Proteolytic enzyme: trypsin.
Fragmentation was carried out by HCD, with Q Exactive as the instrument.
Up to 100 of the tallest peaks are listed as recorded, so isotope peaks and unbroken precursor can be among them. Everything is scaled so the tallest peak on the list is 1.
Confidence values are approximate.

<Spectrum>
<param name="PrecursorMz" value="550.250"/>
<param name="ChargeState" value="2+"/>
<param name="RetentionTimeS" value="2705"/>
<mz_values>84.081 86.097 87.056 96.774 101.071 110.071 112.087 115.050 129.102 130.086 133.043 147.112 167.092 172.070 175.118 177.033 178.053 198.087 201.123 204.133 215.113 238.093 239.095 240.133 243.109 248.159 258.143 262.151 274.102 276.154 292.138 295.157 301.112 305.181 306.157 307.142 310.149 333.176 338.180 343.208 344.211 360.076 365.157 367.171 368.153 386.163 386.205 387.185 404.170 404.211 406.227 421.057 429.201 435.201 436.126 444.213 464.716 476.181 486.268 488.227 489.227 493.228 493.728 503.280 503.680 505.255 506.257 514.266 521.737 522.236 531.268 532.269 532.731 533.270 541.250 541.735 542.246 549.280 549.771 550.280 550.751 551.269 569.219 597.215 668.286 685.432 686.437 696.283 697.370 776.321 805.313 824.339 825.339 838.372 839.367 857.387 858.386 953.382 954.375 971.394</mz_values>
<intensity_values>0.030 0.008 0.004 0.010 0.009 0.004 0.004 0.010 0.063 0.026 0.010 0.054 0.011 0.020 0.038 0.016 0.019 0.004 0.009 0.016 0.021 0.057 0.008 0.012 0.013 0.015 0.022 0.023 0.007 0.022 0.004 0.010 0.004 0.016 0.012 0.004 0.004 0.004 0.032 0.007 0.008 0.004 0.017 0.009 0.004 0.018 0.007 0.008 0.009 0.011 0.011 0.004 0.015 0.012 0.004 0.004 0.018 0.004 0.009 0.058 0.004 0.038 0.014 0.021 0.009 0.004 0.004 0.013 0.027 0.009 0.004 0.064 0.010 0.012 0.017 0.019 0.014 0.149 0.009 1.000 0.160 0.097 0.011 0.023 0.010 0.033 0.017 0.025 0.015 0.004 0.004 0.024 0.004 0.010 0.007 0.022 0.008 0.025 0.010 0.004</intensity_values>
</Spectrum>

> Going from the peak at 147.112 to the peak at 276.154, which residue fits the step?
The match is glutamate (E): gap 129.042, residue mass 129.043.

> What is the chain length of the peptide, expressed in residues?
The peptide is 10 residues long.

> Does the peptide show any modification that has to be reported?
Yes, specifically carbamidomethylation on C5 and carbamidomethylation on H6.

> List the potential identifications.
GGGAC[+57.0215]H[+57.0215]VQEK [probable, 90%]

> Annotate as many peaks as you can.
84.081 = imm(K-17) | 87.056 = a2 | 101.071 = imm(Q) | 110.071 = imm(H) | 115.050 = b2 | 129.102 = y1-18 | 130.086 = y1-17 | 133.043 = imm(C(cam)) | 147.112 = y1 | 172.070 = b3 | 215.113 = a4 | 243.109 = b4 | 258.143 = y2-18 | 276.154 = y2 | 386.205 = y3-18 | 387.185 = y3-17 | 404.211 = y3 | 429.201 = y6^2+ | 464.716 = y7^2+ | 493.228 = y8^2+ | 493.728 = y8^2+ isotope | 503.280 = y4 | 521.737 = y9^2+ | 522.236 = y9^2+ isotope | 541.735 = p-17^2+ | 569.219 = a6 | 597.215 = b6 | 668.286 = a7 | 696.283 = b7 | 824.339 = b8 | 825.339 = b8 isotope | 857.387 = y6 | 858.386 = y6 isotope | 953.382 = b9

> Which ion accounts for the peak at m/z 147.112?
mz=147.112; ion=y1; description=the last residue (K), charge 1+

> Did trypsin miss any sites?
Count: 0.

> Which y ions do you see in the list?
y1, y2, y3, y4, y6, y7, y8 and y9.

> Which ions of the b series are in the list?
b2, b3, b4, b6, b7, b8 and b9.